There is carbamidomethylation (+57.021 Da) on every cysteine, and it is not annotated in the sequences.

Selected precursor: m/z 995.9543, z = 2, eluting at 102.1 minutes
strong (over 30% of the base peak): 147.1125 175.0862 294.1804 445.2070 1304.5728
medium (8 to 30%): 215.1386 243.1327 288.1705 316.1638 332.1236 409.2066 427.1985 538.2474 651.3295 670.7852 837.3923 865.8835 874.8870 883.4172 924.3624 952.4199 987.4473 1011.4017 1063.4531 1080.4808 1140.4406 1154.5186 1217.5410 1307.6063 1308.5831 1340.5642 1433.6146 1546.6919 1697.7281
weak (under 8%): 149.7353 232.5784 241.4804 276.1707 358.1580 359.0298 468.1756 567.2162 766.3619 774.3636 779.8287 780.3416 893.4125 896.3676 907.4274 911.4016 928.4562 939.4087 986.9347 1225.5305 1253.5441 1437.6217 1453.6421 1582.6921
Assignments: [(147.1125, "y1 +K"), (294.1804, "y2 +F"), (409.2066, "y3 +D"), (538.2474, "y4 +E"), (651.3295, "y5 +I"), (766.3619, "y6 +D"), (837.3923, "y7 +A"), (952.4199, "y8 +D"), (1080.4808, "y9 +Q"), (1217.5410, "y10 +H"), (1304.5728, "y11 +S"), (1433.6146, "y12 +E"), (1546.6919, "y13 +L"), (874.8870, "y14^2 +W[+15.9949]"), (939.4087, "y15^2 +E"), (243.1327, "b2 +IE"), (445.2070, "b3 +W[+15.9949]"), (774.3636, "b6 +LES"), (1154.5186, "b9 +HQD"), (1225.5305, "b10 +A"), (1340.5642, "b11 +D"), (670.7852, "b11^2"), (1453.6421, "b12 +I"), (1582.6921, "b13 +E"), (1697.7281, "b14 +D"), (276.1707, "y2-H2O"), (1063.4531, "y9-NH3"), (865.8835, "y14-H2O^2"), (427.1985, "b3-H2O"), (893.4125, "b7-H2O"), (215.1386, "a2"), (986.9347, "precursor-H2O^2"), (987.4473, "precursor-NH3^2"), (288.1705, "int(W[+15.9949]L-CO)"), (316.1638, "int(W[+15.9949]L)"), (332.1236, "int(EW[+15.9949])"), (358.1580, "int(DIE)")]
Match: IEW[+15.9949]LESHQDADIEDFK
ID confidence: 90%
Theoretical neutral mass: 1989.8956 Da
Backbone bonds with an ion: 15 of 15
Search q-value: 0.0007
Source protein: Endoplasmic reticulum chaperone BiP (Hspa5, P20029)
Protein positions: 603-618
Stretches of unproven order: none

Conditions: The sample material stems from Mus musculus. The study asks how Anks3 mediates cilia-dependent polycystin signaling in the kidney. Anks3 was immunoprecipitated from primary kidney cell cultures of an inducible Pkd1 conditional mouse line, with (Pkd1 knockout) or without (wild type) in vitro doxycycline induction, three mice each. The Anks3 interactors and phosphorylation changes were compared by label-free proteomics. Anti-Anks3 immunoprecipitation with Protein G magnetic beads; SDS-PAGE, 75 kDa band excised, in-gel reduction, alkylation and trypsin digestion; nanoACQUITY C18 nanoLC, Orbitrap HCD MS/MS, label-free quantitation, triplicate injections. Experimental condition: strain: Pkd1 flox/flox; Pax8rtTA; TetOCre; material: primary kidney cell culture; extract: anti-Anks3 immunoprecipitate, 75 kDa gel band. Digestion of the proteins employed trypsin. Run on Q Exactive Plus.